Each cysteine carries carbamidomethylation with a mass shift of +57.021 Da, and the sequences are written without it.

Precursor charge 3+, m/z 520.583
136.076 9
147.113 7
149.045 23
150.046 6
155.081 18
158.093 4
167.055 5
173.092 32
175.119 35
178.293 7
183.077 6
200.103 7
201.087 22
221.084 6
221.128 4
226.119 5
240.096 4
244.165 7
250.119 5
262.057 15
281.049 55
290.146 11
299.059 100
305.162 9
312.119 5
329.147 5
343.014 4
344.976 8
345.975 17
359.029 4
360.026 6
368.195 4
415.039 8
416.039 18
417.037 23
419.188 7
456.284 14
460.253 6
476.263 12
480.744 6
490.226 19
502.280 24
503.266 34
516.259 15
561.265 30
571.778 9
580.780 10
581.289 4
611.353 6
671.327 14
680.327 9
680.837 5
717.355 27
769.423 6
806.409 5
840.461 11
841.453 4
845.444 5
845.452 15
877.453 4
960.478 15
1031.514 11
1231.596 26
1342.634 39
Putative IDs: {"AEQAEADKK[Formyl]AAEDR": "90%"}
Modified residues: formylation on K9 | Elemental formula: C62H102N20O27 | Intensity explained: 41% | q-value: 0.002 | Order not fixed by the main ion series: A1-E2
What each peak is: y(1)+ 175.119 | y(2)+ 290.146 | y(3)+ 419.188 | y(4)+ 490.226 | y(5)+ 561.265 | y(6)+ 717.355 | y(7)+ 845.444 | y(8)+ 960.478 | y(8)++ 480.744 | y(9)+ 1031.514 | y(9)++ 516.259 | y(10)++ 580.780 | y(11)+ 1231.596 | y(12)++ 680.327 | b(2)+ 201.087 | b(3)+ 329.147 | y(1)-NH3+ 158.093 | y(10)-H2O++ 571.778 | y(12)-NH3+ 1342.634 | y(12)-H2O++ 671.327 | b(2)-H2O+ 183.077 | b(3)-NH3+ 312.119 | a(2)+ 173.092 | int(QA) 200.103

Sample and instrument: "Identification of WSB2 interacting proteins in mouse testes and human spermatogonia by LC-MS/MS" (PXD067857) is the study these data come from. Organisms in this study: Homo sapiens and Mus musculus. Conditions of this sample: material: testis lysate; treatment: anti-WSB2 pull-down. The protease used was trypsin. Spectra from Orbitrap Fusion Lumos. Processing: isotope clusters collapsed and converted to charge 1; other peaks left as measured.